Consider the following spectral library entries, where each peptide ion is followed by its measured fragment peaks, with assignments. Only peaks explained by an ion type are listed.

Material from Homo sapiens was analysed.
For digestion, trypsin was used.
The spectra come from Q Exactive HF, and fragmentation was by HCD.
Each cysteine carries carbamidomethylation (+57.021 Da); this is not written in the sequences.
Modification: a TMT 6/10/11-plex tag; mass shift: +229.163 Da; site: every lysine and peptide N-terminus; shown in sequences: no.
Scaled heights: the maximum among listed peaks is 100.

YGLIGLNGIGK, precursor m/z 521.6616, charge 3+
-----
	143.118 : 16 "GL-CO internal"
	171.113 : 5 "GL internal"
	172.072 : 11 "NG internal"
	230.170 : 34 "intact tag"
	285.156 : 4 "GLN internal"
	365.238 : 4 "a1"
	376.276 : 10 "y1"
	393.233 : 9 "b1"
	433.297 : 100 "y2"
	450.255 : 34 "b2"
	535.345 : 27 "a3"
	546.381 : 8 "y3"
	563.340 : 64 "b3"
	603.403 : 11 "y4"
	648.428 : 7 "a4"
	676.423 : 26 "b4"
	700.419 : 5 "y5-NH3"
	717.445 : 4 "y5"
	733.445 : 57 "b5"
	818.534 : 5 "a6"
	846.529 : 7 "b6"
	960.572 : 6 "b7"
	1017.593 : 4 "b8"
-----
Confidence: 0.99

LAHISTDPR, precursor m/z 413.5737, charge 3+
-----
	110.072 : 74 "immonium H"
	112.087 : 4 "immonium R-NH3"
	157.108 : 3 "y1-H2O"
	158.092 : 9 "y1-NH3"
	173.129 : 2 "IS-CO internal"
	175.119 : 59 "y1"
	201.124 : 3 "IS internal"
	230.170 : 29 "intact tag"
	254.161 : 6 "y2-H2O"
	255.145 : 13 "y2-NH3"
	272.172 : 100 "y2"
	276.179 : 11 "b3++"
	315.259 : 11 "a1"
	343.254 : 30 "b1"
	367.232 : 2 "b5-H2O++"
	376.238 : 2 "b5++"
	386.296 : 9 "a2"
	523.356 : 17 "a3"
	551.351 : 34 "b3"
-----
Confidence: 0.90

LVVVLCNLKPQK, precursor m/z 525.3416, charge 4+
-----
	133.043 : 17 "immonium C(cam)"
	230.170 : 100 "intact tag"
	275.081 : 8 "CN internal"
	301.197 : 7 "y3++"
	315.259 : 10 "a1"
	343.254 : 29 "b1"
	376.276 : 38 "y1"
	414.328 : 7 "a2"
	442.323 : 58 "b2"
	471.349 : 4 "LK internal"
	479.826 : 14 "y4++"
	487.308 : 5 "y2-NH3"
	504.334 : 13 "y2"
	513.397 : 6 "a3"
	541.391 : 85 "b3"
	585.393 : 8 "NLK internal"
	593.390 : 9 "y6++"
	601.387 : 58 "y3"
	612.465 : 4 "a4"
	640.460 : 62 "b4"
	673.404 : 8 "y7++"
	745.423 : 9 "CNLK internal"
	753.544 : 12 "b5"
-----
Confidence: 0.99

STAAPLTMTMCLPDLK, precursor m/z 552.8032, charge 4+
-----
	133.043 : 17 "immonium C(cam)"
	230.170 : 36 "intact tag"
	294.181 : 15 "y3-NH3++"
	376.276 : 46 "y1"
	418.250 : 14 "b2"
	461.292 : 10 "a3"
	489.287 : 48 "b3"
	489.360 : 59 "y2"
	532.330 : 10 "a4"
	560.325 : 100 "b4"
	604.387 : 27 "y3"
	701.440 : 48 "y4"
	770.461 : 22 "b6"
	853.498 : 12 "b7-H2O"
	871.509 : 10 "b7"
-----
Confidence: 0.99